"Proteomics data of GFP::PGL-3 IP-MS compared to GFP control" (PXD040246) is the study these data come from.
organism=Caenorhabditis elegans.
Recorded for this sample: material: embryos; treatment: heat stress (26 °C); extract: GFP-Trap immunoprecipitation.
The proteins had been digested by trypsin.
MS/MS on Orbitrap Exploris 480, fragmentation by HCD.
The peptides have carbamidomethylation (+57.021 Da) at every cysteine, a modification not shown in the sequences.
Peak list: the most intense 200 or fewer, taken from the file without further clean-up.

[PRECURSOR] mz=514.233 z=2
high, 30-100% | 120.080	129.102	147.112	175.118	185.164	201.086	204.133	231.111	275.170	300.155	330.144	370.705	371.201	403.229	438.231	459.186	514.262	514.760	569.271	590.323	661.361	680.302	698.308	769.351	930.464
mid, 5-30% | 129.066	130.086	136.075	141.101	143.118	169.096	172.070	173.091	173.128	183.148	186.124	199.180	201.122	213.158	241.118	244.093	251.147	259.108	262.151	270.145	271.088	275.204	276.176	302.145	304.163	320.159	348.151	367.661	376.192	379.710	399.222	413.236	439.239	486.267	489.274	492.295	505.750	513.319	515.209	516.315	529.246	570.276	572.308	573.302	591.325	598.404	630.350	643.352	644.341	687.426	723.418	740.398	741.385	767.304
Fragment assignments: 120.080 = imm(F); 129.102 = y1-H2O; 130.086 = y1-NH3; 136.075 = imm(Y); 147.112 = y1; 186.124 = y2-H2O; 204.133 = y2; 231.111 = a2; 259.108 = b2; 275.170 = y3; 276.176 = y3 isotope; 302.145 = a3; 330.144 = b3; 348.151 = int(FAE); 438.231 = y4; 439.239 = y4 isotope; 459.186 = b4; 569.271 = y5; 570.276 = y5 isotope; 680.302 = y6-H2O; 698.308 = y6; 769.351 = y7
Sequences that fit:
1) (pyro)-QFAEMYAGK | 0.99
Modifications: cyclisation to pyroglutamate on the N-terminus
Molecular formula: C47H66N10O14S
Share of listed intensity explained: 41%
Cleavages seen: 7 of 8
Species: Caenorhabditis elegans
Measured neutral mass: 1026.451 Da